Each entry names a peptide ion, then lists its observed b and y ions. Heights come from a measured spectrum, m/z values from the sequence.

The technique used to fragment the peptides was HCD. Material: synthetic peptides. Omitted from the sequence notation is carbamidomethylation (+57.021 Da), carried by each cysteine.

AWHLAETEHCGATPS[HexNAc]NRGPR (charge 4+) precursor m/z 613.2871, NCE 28
258.124  15.0 (b2)
395.183  52.0 (b3)
493.754  4.0 (y7(2+))
504.904  30.0 (y12(3+))
508.267  13.0 (b4)
538.251  5.0 (b9(2+))
581.601  8.0 (y14(3+))
608.307  36.0 (y10(2+))
618.267  5.0 (b10(2+))
624.615  15.0 (y15(3+))
648.294  83.0 (y16(3+))
685.989  100.0 (y17(3+))
688.323  55.0 (y11(2+))
731.675  99.0 (y18(3+))
756.852  7.0 (y12(2+))
871.897  4.0 (y14(2+))
936.419  4.0 (y15(2+))
938.437  7.0 (b8)
971.937  30.0 (y16(2+))
1028.479  8.0 (y17(2+))

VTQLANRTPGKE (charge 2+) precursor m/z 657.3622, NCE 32
201.123  19.0 (b2)
276.155  13.0 (y2)
329.182  29.0 (b3)
333.177  6.0 (y3)
430.230  46.0 (y4)
442.266  10.0 (b4)
531.277  11.0 (y5)
557.304  36.0 (y10(2+))
583.836  7.0 (b11(2+))
607.828  46.0 (y11(2+))
687.378  8.0 (y6)
783.447  15.0 (b7)
801.421  38.0 (y7)
872.458  100.0 (y8)
884.495  40.0 (b8)
985.543  65.0 (y9)
1038.569  19.0 (b10)
1113.601  33.0 (y10)

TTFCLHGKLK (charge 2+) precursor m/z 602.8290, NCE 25
147.113  74.5 (y1)
203.103  27.7 (b2)
260.197  23.4 (y2)
388.292  6.4 (y3)
428.247  8.5 (y7(2+))
445.313  27.7 (y4)
501.781  100.0 (y8(2+))
510.202  8.5 (b4)
529.776  19.2 (b9(2+))
552.305  31.9 (y9(2+))
582.372  27.7 (y5)
695.456  19.2 (y6)
760.345  14.9 (b6)
855.487  36.2 (y7)
945.461  21.3 (b8)
1002.555  51.1 (y8)

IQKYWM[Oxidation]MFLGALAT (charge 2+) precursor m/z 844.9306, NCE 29
120.066  23.0 (y1)
191.103  41.0 (y2)
242.150  100.0 (b2)
304.187  9.0 (y3)
370.245  11.0 (b3)
432.245  6.0 (y5)
499.235  11.0 (b7(2+))
533.308  27.0 (b4)
545.329  14.0 (y6)
572.770  16.0 (b8(2+))
629.312  16.0 (b9(2+))
657.822  50.0 (b10(2+))
693.341  64.0 (b11(2+))
719.388  15.0 (b5)
749.883  14.0 (b12(2+))
866.423  19.0 (b6)
997.463  20.0 (b7)
1144.532  43.0 (b8)
1257.616  46.0 (b9)
1314.637  10.0 (b10)
1385.674  72.0 (b11)
1447.711  8.0 (y12)
1498.759  9.0 (b12)

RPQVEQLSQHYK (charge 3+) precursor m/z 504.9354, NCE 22
147.113  11.1 (y1)
241.148  5.6 (b4(2+))
254.161  16.7 (b2)
305.669  13.9 (b5(2+))
310.176  19.4 (y2)
331.666  16.7 (y5(2+))
369.698  41.7 (b6(2+))
382.220  16.7 (b3)
388.208  13.9 (y6(2+))
426.240  16.7 (b7(2+))
447.235  11.1 (y3)
452.238  13.9 (y7(2+))
469.756  11.1 (b8(2+))
481.288  30.6 (b4)
516.759  5.6 (y8(2+))
575.294  13.9 (y4)
602.315  36.1 (b10(2+))
610.331  47.2 (b5)
630.323  11.1 (y10(2+))
662.326  100.0 (y5)
678.849  2.8 (y11(2+))
683.847  52.8 (b11(2+))
738.389  66.7 (b6)
775.410  41.7 (y6)
851.473  11.1 (b7)
903.468  13.9 (y7)
1066.564  2.8 (b9)

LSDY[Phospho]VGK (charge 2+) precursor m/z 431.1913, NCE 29
147.113  4.0 (y1)
201.123  10.0 (b2)
204.134  14.0 (y2)
303.203  12.0 (y3)
374.649  2.0 (y6(2+))
546.232  13.0 (y4)
559.180  1.0 (b4)
661.259  41.0 (y5)
748.291  100.0 (y6)